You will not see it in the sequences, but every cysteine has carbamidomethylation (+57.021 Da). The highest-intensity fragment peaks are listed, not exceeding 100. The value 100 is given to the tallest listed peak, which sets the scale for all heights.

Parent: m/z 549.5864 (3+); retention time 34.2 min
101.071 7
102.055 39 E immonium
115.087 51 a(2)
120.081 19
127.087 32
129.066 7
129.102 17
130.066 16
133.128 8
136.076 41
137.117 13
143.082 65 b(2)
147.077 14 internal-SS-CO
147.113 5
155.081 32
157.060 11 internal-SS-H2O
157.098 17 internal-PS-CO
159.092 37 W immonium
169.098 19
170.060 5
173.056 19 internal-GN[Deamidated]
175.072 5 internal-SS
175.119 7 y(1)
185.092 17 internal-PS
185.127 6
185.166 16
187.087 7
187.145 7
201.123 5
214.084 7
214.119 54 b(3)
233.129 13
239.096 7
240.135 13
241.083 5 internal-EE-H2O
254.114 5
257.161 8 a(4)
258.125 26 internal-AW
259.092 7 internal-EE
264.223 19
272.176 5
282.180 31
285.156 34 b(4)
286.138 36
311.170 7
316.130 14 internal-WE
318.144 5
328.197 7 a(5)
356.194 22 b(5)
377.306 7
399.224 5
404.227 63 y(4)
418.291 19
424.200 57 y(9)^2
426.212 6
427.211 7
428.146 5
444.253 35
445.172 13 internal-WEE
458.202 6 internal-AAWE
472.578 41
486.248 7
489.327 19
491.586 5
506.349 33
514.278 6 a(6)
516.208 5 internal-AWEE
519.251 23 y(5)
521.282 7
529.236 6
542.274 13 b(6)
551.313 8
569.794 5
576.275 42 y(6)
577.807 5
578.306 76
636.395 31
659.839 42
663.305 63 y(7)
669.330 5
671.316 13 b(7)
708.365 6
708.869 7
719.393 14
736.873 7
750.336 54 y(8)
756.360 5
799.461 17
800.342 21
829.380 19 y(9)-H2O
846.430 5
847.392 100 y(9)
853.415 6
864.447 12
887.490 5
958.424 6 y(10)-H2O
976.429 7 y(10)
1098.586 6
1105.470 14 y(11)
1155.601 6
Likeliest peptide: AAAAAWEEPSSGN[Deamidated]GTAR
Confidence: confident
Mods: deamidation on N13
Chemical formula: C68H103N21O27
Theoretical neutral mass: 1645.7332 Da
Error: +2.5 ppm
Cleavages seen: 13 of 16
From protein: Protein RCC2 (RCC2, Q9P258)
Species: Homo sapiens
Stretches of unproven order: G14-A16

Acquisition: Sample: Homo sapiens. Protease: trypsin. Fragmentation | HCD.